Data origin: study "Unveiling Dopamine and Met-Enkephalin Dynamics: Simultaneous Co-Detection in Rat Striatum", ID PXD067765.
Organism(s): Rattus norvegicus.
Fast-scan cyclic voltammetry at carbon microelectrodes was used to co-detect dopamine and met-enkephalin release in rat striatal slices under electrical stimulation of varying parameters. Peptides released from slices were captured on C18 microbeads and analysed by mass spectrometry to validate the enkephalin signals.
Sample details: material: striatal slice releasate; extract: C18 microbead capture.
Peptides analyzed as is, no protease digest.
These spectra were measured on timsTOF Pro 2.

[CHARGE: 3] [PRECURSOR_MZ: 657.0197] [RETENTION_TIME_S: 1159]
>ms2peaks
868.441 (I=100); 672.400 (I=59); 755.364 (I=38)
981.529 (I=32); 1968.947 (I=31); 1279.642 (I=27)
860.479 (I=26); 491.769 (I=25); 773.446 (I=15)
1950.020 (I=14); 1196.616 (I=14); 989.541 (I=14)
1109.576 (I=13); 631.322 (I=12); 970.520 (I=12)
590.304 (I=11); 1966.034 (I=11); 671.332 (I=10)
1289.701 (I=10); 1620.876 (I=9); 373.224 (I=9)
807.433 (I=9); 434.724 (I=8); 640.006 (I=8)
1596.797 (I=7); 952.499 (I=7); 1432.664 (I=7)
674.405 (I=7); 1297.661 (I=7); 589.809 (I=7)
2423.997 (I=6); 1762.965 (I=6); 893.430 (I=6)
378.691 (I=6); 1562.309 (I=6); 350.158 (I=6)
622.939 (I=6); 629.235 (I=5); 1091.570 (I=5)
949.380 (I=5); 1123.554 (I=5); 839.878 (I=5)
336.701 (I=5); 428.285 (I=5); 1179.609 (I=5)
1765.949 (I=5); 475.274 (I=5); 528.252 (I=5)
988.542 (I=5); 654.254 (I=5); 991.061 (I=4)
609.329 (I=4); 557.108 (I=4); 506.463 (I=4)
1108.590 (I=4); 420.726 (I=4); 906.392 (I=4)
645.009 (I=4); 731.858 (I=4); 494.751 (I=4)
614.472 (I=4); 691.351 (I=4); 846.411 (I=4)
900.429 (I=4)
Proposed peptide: SRPADLDLIQSTPFKPLA, probability 90%
Modified residues: none
Formula: C89H145N23O27
Calculated monoisotopic mass: 1968.0680 Da
Precursor error: -15.6 ppm
Residues whose order the peaks leave open: S1-D7, P13-F14, K15-A18
Fragment annotation: y6 2+ at 336.701 | PFK internal at 373.224 | y4 at 428.285 | b8 2+ at 434.724 | b11-H2O 2+ at 589.809 | b11-NH3 2+ at 590.304 | y6 at 672.400 | b7 at 755.364 | y7 at 773.446 | y8 at 860.479 | b8 at 868.441 | y9-H2O at 970.520 | b9 at 981.529 | y9 at 988.542 | b10-H2O at 1091.570 | b10 at 1109.576 | b11-NH3 at 1179.609 | b11 at 1196.616 | b12-H2O at 1279.642 | b12 at 1297.661